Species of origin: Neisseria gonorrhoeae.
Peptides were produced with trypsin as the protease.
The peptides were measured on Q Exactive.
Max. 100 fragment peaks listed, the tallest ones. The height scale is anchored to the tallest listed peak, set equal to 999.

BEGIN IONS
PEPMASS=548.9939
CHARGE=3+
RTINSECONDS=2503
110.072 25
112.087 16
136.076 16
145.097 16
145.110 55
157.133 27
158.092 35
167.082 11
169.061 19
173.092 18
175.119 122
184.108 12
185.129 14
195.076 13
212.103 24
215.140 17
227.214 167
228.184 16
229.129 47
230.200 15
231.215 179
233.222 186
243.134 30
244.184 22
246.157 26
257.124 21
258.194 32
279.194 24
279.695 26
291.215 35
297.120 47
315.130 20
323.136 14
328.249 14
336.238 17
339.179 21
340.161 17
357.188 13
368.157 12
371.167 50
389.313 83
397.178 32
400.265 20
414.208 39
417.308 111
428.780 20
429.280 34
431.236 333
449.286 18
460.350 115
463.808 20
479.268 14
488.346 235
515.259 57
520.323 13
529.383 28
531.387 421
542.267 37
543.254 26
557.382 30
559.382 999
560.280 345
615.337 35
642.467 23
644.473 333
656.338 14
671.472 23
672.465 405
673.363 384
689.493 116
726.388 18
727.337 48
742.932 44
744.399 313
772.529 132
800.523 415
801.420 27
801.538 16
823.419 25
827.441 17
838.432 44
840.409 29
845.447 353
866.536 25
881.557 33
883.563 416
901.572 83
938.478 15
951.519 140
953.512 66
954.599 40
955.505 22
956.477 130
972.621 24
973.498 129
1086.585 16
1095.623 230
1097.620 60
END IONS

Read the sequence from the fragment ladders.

A precursor at m/z 548.9939 with charge 3+ means a neutral mass of 1643.960 Da.

Beginning at water plus a proton (19.018), read the y ions from the C-terminus:
y1 175.119: +156.101 = R
y2 246.157: +71.038 = A
y4 431.236: +185.079 = a gap that fits A + N, or G + Q (order open)
y5 560.280: +129.044 = E
y6 673.363: +113.083 = L/I
y7 744.399: +71.036 = A
y8 845.447: +101.048 = T
y10 1086.585: +241.138 = a gap that fits L/I + Q (order open)
MH+ exceeds the last y ion by 558.38, corresponding to residues not identified by this step

Take a proton (1.007) as the start and read the b series from the N-terminus:
b1 417.308: +416.301 = K(+144.10) with the terminal +144.10
b2 488.346: +71.038 = A
b3 559.382: +71.036 = A
b4 672.465: +113.083 = L/I
b5 800.523: +128.058 = Q
b6 901.572: +101.049 = T

Sequence with mass gaps: (itraq4)-K(itraq4)AALQTALE[gap 185.079]AR. I and L are not distinguished.

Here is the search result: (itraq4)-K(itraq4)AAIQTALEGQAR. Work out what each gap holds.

185.079 = GQ (calculated 185.080)
Total: 1643.956 Da calculated, 1643.960 Da from the precursor.

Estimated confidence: 0.99
Peak labels:
immonium R-NH3: 112.087
TA-CO internal: 145.097
tag ion: 145.110
AI-CO internal: 157.133
y1-NH3: 158.092
TA internal: 173.092
y1: 175.119
AI internal: 185.129
LE-CO internal: 215.140
y2-NH3: 229.129
LE internal: 243.134
y2: 246.157
GQA internal: 257.124
EGQ-H2O internal: 297.120
EGQ internal: 315.130
y3-NH3: 357.188
a1: 389.313
y4-NH3: 414.208
b1: 417.308
y4: 431.236
a2: 460.350
b2: 488.346
a3: 531.387
y5-H2O: 542.267
y5-NH3: 543.254
b3: 559.382
y5: 560.280
a4: 644.473
y6-NH3: 656.338
b4: 672.465
y6: 673.363
y7-H2O: 726.388
y7: 744.399
a5: 772.529
b5: 800.523
y8-H2O: 827.441
y8: 845.447
b6-H2O: 883.563
b6: 901.572
b7-H2O: 954.599
y9-H2O: 955.505
y9-NH3: 956.477
y10: 1086.585